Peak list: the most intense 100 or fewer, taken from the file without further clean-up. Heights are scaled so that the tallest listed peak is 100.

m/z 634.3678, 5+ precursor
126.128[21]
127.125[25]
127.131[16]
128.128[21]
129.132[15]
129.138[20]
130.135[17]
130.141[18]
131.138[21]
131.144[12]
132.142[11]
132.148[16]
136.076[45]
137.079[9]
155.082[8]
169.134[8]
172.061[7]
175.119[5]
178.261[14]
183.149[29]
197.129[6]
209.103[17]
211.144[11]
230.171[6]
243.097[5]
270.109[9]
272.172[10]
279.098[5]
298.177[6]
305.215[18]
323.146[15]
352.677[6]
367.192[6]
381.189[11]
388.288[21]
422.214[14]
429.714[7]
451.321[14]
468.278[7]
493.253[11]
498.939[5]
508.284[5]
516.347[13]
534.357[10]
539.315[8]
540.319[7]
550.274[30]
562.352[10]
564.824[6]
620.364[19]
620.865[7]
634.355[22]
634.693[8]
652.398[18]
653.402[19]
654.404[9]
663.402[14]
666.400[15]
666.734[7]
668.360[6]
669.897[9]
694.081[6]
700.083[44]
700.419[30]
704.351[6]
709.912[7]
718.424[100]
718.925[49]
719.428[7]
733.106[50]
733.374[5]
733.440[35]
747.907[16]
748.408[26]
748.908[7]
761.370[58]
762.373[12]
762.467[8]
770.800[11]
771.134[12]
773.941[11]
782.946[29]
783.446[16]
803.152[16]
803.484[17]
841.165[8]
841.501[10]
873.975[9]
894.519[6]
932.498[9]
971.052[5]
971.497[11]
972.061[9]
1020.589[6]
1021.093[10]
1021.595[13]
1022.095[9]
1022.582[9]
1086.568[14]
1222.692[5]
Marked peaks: 718.424 [y(12) 2+]; 761.370 [b(9)]; 733.106 [y(16) 3+]; 718.925 [y(12) 2+ iso1]; 700.083 [y(15) 3+]; 733.440 [y(16) 3+ iso1]; 700.419 [y(15) 3+ iso1]; 550.274 [b(6)]; 183.149 [internal PI-CO]; 782.946 [y(13) 2+]; 127.125 [tag reporter]; 131.138 [tag reporter]; 128.128 [tag reporter]; 126.128 [tag reporter]; 129.138 [tag reporter]; 620.364 [y(10) 2+]; 130.141 [tag reporter]; 305.215 [intact tag]; 803.484 [y(18) 3+ iso1]; 209.103 [b(2)]; 130.135 [tag reporter]; 132.148 [tag reporter]; 803.152 [y(18) 3+]; 783.446 [y(13) 2+ iso1]; 127.131 [tag reporter]; 323.146 [b(3)]; 129.132 [tag reporter]; 666.400 [y(14) 3+]; 422.214 [b(4)]; 663.402 [internal TK[+304.2071]E]; 516.347 [internal TK[+304.2071]-H2O]; 762.373 [b(9) iso1]; 131.144 [tag reporter]; 771.134 [y(17) 3+ iso1]; 493.253 [b(5)]; 132.142 [tag reporter]; 773.941 [y(13)-H2O 2+]; 381.189 [b(9) 2+]; 770.800 [y(17) 3+]; 211.144 [internal PI]; 841.501 [y(20) 3+ iso1]; 534.357 [internal TK[+304.2071]]; 562.352 [internal K[+304.2071]E]; 272.172 [y(2)]; 1022.582 [y(8)-NH3]; 669.897 [y(11) 2+]; 762.467 [internal VTK[+304.2071]E]; 169.134 [internal PV-CO]; 841.165 [y(20) 3+]; 155.082 [internal GP]; 719.428 [y(12) 2+ iso2]; 620.865 [y(10) 2+ iso1]; 709.912 [y(12)-NH3 2+]; 429.714 [b(10) 2+]; 666.734 [y(14) 3+ iso1]; 352.677 [b(8) 2+]; 894.519 [y(7)-NH3]; 197.129 [internal PV]; 704.351 [b(8)]; 298.177 [internal PVT]; 1222.692 [y(10)-NH3]; 175.119 [y(1)]; 733.374 [a(9)]
Matches:
1. AHNVAGPGGPIVTK[+304.2071]EPVTVQEILQRPR [99%]
Mods: a TMTpro tag on K14 | Elemental formula: C134[13C]7H236N40[15N]2O40 | Monoisotopic mass: 3166.7900 Da | Precursor mass error: +4.0 ppm | Matched intensity: 72% | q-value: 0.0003 | Species: Mus musculus

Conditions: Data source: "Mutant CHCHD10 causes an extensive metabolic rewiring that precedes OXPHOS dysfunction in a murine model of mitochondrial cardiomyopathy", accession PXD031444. Sample origin: Mus musculus. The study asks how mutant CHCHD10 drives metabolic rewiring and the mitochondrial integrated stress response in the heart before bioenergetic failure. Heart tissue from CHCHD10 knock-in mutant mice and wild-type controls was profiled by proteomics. Recorded for this sample: material: heart. Cleavage enzyme: trypsin. Tandem mass spectra were obtained on Orbitrap Fusion Lumos by means of HCD fragmentation.